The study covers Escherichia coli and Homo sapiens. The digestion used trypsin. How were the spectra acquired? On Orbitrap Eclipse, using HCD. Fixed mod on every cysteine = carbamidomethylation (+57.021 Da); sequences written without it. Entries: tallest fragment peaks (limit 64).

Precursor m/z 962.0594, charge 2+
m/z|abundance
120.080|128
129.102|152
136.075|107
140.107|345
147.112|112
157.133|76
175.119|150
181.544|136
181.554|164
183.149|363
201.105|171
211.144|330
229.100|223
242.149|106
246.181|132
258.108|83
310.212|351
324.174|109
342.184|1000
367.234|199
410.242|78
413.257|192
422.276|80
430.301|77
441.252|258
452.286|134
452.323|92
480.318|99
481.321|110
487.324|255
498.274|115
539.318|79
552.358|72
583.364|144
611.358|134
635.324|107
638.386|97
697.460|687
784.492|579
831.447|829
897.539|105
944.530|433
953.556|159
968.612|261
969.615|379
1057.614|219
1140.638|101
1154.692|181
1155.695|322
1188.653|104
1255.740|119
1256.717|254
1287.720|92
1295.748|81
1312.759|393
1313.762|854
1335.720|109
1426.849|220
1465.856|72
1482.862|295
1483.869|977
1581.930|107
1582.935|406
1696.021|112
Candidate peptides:
- MPIVGLGTWK[Propionyl]SPLGK[Propionyl]VK | 90%
Mods: propionylation on K10 and propionylation on K15
Intensity explained: 43%
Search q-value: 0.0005
Taxon: Homo sapiens
Stretches of unproven order: M1-P2, P12-L13
Annotation:
129.10	y1-H2O
147.11	y1
201.11	a2
229.10	b2
246.18	y2
310.21	internal-PIV
324.17	b3-H2O
342.18	b3
367.23	internal-PIVG
413.26	a4
430.30	y3
441.25	b4
452.29	internal-PLGK[Propionyl]
480.32	internal-PIVGL
487.32	y4
498.27	b5
583.36	a6
611.36	b6
697.46	y6
784.49	y7
968.61	y8
1154.69	y9
1255.74	y10
1312.76	y11
1482.86	y13
1581.93	y14